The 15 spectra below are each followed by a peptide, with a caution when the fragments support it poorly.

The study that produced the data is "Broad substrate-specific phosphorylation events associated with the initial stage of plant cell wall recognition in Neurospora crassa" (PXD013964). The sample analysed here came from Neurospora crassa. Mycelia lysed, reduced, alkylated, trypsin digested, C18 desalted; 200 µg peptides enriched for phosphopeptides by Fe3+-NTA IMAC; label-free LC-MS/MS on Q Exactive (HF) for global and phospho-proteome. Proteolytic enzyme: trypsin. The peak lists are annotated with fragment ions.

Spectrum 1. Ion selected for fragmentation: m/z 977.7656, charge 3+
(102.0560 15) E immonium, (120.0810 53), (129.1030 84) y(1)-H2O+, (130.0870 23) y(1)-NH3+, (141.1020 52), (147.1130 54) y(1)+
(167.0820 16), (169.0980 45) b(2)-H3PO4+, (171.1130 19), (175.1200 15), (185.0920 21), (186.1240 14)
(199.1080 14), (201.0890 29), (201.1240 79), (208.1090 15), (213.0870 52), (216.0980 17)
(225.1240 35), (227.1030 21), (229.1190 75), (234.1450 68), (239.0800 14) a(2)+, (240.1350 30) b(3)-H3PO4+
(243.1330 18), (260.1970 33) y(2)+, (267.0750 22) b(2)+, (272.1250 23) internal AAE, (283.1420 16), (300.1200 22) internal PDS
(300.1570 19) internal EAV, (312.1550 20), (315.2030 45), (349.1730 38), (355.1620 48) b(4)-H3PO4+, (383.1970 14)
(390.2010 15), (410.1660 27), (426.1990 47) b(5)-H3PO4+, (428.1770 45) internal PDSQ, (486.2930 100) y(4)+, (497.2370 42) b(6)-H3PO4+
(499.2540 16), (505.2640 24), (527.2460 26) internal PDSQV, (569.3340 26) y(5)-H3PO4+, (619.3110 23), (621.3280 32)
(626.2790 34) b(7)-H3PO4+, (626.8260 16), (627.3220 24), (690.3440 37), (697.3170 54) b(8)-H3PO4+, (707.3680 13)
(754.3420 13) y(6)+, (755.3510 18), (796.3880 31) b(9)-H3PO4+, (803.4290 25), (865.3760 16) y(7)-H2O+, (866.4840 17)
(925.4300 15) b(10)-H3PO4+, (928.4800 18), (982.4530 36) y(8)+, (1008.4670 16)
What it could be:
- S[+79.9663]VADAAEAVETVAEPDSQVVEST[+79.9663]PELK, 0.85
- S[+79.9663]VADAAEAVETVAEPDSQVVES[+79.9663]TPELK, 0.15
The site of the modification is ambiguous.
Monoisotopic mass: 2930.2723 Da
Error: +0.9 ppm
Cleavages seen: 6 of 26

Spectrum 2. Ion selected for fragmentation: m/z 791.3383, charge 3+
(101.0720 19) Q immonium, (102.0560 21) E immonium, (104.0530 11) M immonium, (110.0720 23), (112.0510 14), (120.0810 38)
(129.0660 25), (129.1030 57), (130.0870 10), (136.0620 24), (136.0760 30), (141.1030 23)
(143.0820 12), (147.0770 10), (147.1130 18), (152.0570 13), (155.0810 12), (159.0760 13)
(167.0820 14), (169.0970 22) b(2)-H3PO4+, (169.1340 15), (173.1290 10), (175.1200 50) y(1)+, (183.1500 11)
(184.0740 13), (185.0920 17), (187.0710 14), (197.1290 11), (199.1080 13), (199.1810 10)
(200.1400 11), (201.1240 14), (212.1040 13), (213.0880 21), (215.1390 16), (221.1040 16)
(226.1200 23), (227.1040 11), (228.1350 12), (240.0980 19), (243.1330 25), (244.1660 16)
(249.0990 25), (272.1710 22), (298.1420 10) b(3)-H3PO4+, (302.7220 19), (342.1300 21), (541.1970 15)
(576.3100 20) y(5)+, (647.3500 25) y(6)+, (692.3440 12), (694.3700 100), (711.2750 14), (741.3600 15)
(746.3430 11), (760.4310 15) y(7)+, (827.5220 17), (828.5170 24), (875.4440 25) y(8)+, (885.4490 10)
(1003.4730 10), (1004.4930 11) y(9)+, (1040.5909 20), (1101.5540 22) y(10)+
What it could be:
- S[+79.9663]VEGGAGVDSSMNPEDLASQSVR, 0.70
- SVEGGAGVDSS[+79.9663]MNPEDLASQSVR, 0.10
- SVEGGAGVDS[+79.9663]SMNPEDLASQSVR, 0.05
The site of the modification is ambiguous.

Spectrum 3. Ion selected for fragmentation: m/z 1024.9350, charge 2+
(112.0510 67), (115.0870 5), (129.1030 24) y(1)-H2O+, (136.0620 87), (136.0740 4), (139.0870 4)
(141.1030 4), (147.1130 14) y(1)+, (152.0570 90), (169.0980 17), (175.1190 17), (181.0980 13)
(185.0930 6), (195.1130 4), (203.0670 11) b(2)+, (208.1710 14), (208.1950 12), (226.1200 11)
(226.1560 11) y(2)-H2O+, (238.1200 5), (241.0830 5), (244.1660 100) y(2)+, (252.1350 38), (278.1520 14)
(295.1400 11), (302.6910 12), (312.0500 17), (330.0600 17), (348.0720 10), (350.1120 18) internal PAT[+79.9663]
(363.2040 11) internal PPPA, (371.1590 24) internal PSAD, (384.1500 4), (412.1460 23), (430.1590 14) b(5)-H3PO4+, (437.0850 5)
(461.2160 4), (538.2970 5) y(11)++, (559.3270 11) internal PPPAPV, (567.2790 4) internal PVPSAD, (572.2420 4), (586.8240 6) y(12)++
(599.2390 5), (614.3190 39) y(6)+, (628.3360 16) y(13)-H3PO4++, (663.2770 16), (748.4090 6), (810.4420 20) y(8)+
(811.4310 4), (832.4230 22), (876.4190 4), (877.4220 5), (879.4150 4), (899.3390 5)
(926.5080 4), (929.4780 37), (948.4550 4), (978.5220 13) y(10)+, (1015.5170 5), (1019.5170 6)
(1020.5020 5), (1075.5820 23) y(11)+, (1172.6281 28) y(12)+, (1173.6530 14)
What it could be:
- SDSS[+79.9663]APAT[+79.9663]PPPAPVPSADPK, 0.75
- SDS[+79.9663]SAPAT[+79.9663]PPPAPVPSADPK, 0.15
- S[+79.9663]DSSAPAT[+79.9663]PPPAPVPSADPK, 0.10
The site of the modification is ambiguous.

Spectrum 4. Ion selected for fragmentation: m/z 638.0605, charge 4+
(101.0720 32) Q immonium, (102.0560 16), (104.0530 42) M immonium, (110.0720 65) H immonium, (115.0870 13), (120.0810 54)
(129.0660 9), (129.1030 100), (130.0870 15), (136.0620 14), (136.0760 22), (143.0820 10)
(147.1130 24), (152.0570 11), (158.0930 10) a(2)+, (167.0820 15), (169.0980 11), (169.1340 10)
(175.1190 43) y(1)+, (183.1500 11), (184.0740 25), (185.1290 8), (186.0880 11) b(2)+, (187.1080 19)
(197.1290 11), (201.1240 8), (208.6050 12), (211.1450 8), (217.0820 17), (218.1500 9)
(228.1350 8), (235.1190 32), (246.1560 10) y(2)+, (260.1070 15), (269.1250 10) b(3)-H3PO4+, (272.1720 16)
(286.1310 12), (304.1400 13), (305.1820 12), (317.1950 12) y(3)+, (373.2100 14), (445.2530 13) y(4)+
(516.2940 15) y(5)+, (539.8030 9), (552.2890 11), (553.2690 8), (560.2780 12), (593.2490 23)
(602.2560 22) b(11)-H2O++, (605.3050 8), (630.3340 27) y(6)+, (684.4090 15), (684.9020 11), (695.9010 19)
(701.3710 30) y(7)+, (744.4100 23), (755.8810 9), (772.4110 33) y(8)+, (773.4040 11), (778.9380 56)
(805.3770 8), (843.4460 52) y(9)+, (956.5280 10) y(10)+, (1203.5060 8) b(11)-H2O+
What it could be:
- ANT[+79.9663]ISHVDTTTMQLIAAANAQAAR, 0.50
- ANTIS[+79.9663]HVDTTTMQLIAAANAQAAR, 0.30
- ANTISHVDT[+79.9663]TTMQLIAAANAQAAR, 0.10
The site of the modification is ambiguous.

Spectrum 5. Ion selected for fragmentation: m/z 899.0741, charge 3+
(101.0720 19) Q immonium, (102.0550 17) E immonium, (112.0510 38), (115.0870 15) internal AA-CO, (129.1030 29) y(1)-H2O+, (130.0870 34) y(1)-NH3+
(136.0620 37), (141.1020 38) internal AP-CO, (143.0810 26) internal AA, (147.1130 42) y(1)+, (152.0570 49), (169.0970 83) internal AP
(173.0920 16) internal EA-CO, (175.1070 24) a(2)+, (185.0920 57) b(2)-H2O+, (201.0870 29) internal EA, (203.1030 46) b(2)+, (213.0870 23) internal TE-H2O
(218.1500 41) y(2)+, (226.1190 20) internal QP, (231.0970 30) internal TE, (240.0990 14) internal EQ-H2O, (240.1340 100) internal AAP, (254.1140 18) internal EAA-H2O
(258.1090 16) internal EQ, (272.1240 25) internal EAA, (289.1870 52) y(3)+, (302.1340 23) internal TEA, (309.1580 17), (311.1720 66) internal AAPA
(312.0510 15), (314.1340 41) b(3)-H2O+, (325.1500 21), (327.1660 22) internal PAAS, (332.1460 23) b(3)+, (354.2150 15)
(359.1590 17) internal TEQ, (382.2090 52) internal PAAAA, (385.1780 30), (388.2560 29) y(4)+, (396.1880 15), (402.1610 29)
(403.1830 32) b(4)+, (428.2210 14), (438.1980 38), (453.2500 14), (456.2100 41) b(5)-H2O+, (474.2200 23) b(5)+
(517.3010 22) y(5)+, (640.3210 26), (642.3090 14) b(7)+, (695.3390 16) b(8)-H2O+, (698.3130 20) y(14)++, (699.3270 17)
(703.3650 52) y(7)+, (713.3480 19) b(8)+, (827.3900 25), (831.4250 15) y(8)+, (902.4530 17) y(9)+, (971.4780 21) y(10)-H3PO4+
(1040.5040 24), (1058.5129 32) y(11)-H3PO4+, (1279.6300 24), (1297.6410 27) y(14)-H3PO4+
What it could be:
- TTEAAPAAAASTEQPAASS[+79.9663]AQGEEVAAK, 0.85
- TTEAAPAAAASTEQPAAS[+79.9663]SAQGEEVAAK, 0.15
The site of the modification is ambiguous.
Monoisotopic mass: 2694.2022 Da
Error: -0.6 ppm
Cleavages seen: 15 of 27

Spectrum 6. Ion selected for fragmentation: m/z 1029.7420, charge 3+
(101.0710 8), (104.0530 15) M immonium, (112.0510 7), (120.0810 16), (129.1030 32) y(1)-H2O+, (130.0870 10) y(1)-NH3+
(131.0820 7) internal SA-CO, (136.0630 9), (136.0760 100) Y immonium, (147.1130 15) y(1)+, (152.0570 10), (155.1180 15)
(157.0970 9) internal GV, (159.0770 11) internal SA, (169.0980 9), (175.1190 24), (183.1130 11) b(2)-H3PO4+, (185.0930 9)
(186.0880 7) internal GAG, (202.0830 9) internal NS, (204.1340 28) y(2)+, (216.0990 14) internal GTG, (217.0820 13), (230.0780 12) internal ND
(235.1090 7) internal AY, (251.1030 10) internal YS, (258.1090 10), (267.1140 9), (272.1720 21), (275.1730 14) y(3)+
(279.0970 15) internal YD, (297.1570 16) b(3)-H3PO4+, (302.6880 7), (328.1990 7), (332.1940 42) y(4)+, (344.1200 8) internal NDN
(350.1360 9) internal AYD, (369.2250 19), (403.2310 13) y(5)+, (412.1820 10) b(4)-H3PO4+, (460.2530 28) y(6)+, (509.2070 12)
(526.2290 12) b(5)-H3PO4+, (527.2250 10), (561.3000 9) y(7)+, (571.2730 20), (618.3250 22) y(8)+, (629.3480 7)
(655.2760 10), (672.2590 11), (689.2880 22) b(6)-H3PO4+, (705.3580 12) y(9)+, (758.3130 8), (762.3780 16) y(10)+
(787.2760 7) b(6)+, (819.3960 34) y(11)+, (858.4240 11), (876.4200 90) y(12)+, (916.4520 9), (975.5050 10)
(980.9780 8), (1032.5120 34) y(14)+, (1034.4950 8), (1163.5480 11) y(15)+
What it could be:
- S[+79.9663]INDNYSYNSSSAYDYMGVGGGSGTGAGAGK, 0.90
Monoisotopic mass: 3086.2237 Da
Error: -6.3 ppm
Cleavages seen: 15 of 30

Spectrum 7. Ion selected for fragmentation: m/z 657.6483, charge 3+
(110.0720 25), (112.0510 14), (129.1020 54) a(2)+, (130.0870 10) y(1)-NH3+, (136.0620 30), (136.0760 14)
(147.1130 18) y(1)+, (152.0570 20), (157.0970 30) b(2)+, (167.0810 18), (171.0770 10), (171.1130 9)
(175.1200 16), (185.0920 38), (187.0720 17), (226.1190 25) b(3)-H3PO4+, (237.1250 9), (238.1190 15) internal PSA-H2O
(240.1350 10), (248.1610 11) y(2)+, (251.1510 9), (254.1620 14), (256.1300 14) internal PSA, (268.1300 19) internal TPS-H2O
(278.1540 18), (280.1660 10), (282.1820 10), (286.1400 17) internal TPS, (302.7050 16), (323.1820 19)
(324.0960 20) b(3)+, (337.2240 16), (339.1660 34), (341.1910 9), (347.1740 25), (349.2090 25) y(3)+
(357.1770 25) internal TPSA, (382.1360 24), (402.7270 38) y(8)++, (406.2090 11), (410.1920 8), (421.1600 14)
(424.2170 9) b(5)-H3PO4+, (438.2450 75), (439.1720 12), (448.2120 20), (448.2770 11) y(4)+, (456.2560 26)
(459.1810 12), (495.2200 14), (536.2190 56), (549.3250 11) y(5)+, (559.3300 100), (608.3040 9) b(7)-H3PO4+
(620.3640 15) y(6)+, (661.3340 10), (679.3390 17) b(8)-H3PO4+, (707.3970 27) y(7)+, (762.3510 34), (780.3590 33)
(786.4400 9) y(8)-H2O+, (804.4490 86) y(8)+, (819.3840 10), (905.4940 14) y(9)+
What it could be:
- GVS[+79.9663]PTPSATSTTPSATVTTK, 0.80
- GVSPT[+79.9663]PSATSTTPSATVTTK, 0.05
The site of the modification is ambiguous.

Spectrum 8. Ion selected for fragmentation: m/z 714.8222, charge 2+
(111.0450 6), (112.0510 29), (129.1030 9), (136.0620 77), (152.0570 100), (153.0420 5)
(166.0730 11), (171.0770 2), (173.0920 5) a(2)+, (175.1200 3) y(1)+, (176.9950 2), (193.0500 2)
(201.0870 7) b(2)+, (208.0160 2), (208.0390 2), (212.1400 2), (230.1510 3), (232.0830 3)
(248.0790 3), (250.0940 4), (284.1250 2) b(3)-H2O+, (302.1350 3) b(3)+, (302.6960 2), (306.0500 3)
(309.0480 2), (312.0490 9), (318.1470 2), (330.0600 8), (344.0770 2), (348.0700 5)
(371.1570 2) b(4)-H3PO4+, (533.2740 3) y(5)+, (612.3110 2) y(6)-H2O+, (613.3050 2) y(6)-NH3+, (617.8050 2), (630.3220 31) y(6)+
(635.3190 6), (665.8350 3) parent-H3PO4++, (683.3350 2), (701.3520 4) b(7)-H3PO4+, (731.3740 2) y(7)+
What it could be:
- AETS[+79.9663]TKTPPSSSR, 0.40
- AETSTKT[+79.9663]PPSSSR, 0.30
- AETST[+79.9663]KTPPSSSR, 0.30
The site of the modification is ambiguous.

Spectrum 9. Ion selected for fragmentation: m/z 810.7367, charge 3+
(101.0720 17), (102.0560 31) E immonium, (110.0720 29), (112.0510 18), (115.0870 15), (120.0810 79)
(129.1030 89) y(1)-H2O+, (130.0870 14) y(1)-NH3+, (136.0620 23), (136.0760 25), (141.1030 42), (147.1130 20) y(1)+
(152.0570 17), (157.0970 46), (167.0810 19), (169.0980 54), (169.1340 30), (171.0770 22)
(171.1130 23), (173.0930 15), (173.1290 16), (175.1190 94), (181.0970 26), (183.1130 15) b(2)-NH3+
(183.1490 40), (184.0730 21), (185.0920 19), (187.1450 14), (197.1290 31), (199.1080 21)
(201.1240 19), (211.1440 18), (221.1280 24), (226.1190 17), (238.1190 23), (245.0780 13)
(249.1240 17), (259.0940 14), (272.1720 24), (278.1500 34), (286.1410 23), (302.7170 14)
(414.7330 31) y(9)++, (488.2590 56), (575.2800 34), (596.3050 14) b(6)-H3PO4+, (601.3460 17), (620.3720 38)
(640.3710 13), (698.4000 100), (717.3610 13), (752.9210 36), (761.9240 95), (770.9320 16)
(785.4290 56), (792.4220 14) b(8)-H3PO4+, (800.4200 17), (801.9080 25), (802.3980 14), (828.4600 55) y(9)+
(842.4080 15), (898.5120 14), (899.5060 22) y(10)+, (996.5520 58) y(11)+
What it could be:
- KAET[+79.9663]PSPVSTPASTPAPEAAAGGKK, 0.30
- KAETPS[+79.9663]PVSTPASTPAPEAAAGGKK, 0.30
- KAETPSPVSTPAST[+79.9663]PAPEAAAGGKK, 0.15
- KAETPSPVST[+79.9663]PASTPAPEAAAGGKK, 0.05
- none of these, 0.20
The site of the modification is ambiguous.

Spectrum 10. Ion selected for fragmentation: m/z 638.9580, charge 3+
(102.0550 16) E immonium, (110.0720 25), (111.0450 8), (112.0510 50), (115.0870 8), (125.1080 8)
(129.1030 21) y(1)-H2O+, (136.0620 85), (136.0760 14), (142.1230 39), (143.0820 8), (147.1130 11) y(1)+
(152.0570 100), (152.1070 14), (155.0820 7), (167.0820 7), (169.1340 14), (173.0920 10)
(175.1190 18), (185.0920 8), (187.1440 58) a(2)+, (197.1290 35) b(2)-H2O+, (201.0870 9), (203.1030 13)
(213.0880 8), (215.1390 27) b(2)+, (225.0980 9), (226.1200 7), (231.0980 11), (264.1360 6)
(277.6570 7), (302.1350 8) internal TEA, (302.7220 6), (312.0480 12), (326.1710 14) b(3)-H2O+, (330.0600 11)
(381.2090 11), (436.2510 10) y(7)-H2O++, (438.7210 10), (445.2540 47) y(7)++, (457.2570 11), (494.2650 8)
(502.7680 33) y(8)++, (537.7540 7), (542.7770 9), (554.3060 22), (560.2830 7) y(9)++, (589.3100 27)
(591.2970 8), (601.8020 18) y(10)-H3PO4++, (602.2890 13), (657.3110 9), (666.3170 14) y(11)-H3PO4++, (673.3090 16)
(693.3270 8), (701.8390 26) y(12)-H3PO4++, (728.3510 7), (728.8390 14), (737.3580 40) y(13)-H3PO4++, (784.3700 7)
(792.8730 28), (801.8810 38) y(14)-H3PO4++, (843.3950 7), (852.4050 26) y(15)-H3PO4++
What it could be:
- LTEAAET[+79.9663]DDGERRPFK, 0.99
Monoisotopic mass: 1913.8520 Da
Error: +0.1 ppm
Cleavages seen: 5 of 15

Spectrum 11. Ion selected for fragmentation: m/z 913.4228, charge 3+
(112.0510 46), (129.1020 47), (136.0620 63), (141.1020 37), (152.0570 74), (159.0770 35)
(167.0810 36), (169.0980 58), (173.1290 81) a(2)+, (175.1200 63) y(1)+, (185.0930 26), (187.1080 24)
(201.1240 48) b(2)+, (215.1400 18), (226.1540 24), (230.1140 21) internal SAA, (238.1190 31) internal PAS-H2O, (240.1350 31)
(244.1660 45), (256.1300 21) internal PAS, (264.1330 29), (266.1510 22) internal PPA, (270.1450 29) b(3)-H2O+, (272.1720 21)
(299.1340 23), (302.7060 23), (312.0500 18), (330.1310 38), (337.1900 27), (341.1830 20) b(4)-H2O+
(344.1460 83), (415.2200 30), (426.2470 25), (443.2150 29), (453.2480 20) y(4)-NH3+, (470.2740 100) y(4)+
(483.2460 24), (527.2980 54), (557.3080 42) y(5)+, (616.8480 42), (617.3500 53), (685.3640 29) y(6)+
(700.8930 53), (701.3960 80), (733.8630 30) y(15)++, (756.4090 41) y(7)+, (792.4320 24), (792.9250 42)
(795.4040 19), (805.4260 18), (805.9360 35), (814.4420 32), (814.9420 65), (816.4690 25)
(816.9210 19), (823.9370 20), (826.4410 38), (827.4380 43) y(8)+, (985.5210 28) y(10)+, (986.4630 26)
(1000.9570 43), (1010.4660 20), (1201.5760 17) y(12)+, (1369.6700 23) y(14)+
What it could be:
- SISAASAESSTIS[+79.9663]PPASEASAAQSPPTR, 0.25
- SISAAS[+79.9663]AESSTISPPASEASAAQSPPTR, 0.25
- SIS[+79.9663]AASAESSTISPPASEASAAQSPPTR, 0.15
- SISAASAES[+79.9663]STISPPASEASAAQSPPTR, 0.10
- none of these, 0.25
The site of the modification is ambiguous.

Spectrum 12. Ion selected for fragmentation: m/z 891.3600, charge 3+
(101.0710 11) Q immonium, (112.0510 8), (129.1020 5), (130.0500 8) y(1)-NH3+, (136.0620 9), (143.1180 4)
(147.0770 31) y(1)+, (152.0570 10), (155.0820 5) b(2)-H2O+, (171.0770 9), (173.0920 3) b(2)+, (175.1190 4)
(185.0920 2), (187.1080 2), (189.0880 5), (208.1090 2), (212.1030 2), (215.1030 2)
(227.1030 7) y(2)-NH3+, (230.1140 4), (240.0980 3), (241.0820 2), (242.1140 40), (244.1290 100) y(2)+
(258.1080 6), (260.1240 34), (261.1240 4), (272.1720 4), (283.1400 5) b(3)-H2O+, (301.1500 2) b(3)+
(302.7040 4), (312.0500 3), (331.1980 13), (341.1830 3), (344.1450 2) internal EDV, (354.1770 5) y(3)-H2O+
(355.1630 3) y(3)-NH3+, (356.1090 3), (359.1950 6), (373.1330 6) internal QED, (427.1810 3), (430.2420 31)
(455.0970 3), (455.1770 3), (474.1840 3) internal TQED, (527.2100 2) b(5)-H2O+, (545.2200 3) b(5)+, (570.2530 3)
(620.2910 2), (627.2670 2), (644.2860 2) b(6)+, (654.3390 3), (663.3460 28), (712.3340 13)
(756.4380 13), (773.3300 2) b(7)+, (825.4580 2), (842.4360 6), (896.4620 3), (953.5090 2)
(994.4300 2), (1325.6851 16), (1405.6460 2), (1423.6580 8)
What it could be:
- ATQEDVEMANNDTDQET[+79.9663]KAEQPQ, 0.55
- ATQEDVEMANNDT[+79.9663]DQETKAEQPQ, 0.35
The site of the modification is ambiguous.

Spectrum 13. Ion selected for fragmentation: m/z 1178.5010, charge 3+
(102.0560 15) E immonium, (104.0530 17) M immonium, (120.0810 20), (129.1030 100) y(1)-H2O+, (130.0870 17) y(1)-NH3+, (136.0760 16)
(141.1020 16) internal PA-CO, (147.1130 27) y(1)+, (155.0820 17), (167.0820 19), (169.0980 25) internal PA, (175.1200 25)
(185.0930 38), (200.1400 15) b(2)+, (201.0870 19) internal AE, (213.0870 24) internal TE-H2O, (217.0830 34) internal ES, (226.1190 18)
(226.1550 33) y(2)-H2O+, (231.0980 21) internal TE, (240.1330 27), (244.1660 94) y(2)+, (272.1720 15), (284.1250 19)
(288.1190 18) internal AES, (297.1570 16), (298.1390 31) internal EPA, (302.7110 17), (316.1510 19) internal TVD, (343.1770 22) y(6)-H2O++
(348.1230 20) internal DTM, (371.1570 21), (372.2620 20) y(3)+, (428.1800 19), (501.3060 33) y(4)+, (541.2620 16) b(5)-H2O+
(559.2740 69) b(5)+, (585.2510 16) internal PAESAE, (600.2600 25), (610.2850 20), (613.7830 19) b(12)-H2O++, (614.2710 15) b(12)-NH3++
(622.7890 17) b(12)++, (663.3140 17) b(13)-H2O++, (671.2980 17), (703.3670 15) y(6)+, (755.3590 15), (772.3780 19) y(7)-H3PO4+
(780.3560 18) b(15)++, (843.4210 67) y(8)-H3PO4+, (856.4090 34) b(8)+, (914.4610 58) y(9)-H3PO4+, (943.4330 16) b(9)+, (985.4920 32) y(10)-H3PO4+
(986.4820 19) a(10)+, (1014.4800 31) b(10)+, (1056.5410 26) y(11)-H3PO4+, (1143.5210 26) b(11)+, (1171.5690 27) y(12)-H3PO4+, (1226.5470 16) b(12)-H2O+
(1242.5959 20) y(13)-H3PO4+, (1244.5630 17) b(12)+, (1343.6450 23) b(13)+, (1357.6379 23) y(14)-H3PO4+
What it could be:
- KATEEPAESAETVDTMDTTADADAAAAS[+79.9663]SDEKPK, 0.90
- KATEEPAESAETVDTMDTTADADAAAASS[+79.9663]DEKPK, 0.10
The site of the modification is ambiguous.
Monoisotopic mass: 3532.4924 Da
Error: -3.2 ppm
Cleavages seen: 14 of 33

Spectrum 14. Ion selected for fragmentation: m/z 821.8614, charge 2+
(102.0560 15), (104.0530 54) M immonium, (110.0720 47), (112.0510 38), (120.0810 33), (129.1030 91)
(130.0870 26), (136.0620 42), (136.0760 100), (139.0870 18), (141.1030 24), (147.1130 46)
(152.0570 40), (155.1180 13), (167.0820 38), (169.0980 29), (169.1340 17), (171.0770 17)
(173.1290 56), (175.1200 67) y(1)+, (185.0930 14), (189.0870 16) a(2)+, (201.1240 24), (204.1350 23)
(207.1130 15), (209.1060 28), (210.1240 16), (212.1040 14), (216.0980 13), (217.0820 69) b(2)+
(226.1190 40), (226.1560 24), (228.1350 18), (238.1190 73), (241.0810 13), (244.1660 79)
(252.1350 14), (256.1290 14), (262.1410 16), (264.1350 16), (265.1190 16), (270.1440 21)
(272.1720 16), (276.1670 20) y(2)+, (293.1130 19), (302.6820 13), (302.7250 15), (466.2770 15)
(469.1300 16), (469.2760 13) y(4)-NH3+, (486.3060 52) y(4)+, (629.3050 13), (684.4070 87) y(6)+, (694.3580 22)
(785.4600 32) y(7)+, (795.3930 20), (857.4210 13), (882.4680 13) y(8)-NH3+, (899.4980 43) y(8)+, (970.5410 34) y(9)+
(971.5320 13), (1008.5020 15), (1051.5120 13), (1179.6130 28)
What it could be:
- TDMS[+79.9663]SAANTPTPITR, 0.55
- TDMSS[+79.9663]AANTPTPITR, 0.40
The site of the modification is ambiguous.

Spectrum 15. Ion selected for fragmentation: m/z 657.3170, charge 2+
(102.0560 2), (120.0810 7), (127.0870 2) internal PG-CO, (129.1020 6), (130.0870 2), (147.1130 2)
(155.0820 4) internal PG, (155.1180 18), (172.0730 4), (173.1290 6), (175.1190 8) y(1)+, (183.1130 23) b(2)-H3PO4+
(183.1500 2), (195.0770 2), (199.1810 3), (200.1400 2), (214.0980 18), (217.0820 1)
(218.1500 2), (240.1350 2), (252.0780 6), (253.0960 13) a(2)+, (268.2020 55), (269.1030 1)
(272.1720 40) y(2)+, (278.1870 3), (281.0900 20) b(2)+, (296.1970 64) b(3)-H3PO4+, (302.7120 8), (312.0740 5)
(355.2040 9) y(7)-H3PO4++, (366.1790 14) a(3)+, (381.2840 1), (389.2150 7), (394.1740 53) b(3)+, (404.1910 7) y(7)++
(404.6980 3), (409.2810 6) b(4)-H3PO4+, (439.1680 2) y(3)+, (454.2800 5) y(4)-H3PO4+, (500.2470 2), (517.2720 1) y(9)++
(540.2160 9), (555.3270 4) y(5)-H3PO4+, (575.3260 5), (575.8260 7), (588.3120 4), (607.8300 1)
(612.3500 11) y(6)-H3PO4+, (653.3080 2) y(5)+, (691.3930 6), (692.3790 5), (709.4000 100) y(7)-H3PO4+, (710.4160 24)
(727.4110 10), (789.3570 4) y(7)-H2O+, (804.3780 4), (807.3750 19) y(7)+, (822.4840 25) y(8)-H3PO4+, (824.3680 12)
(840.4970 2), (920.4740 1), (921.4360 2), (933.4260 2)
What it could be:
- S[+79.9663]LILPGTIS[+79.9663]PR, 0.99
Monoisotopic mass: 1312.6193 Da
Error: +0.1 ppm
Cleavages seen: 7 of 10